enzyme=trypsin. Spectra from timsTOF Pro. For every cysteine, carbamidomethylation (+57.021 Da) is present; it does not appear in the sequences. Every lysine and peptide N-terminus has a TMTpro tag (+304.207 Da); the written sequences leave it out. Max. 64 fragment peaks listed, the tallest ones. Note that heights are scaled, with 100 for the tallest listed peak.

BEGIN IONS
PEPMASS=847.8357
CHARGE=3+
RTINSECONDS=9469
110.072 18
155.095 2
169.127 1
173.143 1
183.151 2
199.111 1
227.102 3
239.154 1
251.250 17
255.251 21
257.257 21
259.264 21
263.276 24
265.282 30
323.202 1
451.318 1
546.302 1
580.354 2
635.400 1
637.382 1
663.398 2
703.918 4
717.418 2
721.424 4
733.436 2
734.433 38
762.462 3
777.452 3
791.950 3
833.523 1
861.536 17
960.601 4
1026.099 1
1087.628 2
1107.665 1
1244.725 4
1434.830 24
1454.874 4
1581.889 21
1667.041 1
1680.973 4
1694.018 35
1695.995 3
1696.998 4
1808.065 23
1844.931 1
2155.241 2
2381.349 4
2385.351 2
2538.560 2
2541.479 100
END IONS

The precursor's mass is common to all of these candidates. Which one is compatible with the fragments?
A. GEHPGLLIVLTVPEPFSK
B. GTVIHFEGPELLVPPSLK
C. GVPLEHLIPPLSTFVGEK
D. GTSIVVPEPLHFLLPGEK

D
In terms of matched b and y ions, the counts are 2 for A, 1 for B, 3 for C and 16 for D.

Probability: 0.99
Peak assignments: 451.318 [y1]; 580.354 [y2]; 637.382 [y3]; 734.433 [y4]; 960.601 [y6]; 1107.665 [y7]; 1244.725 [y8]; 1454.874 [y10]; 1680.973 [y12]; 663.398 [b4]; 762.462 [b5]; 861.536 [b6]; 1087.628 [b8]; 1434.830 [b11]; 1581.889 [b12]; 1808.065 [b14]; 717.418 [y4-NH3]; 635.400 [a4]; 2541.479 [precursor]; 110.072 [H immonium]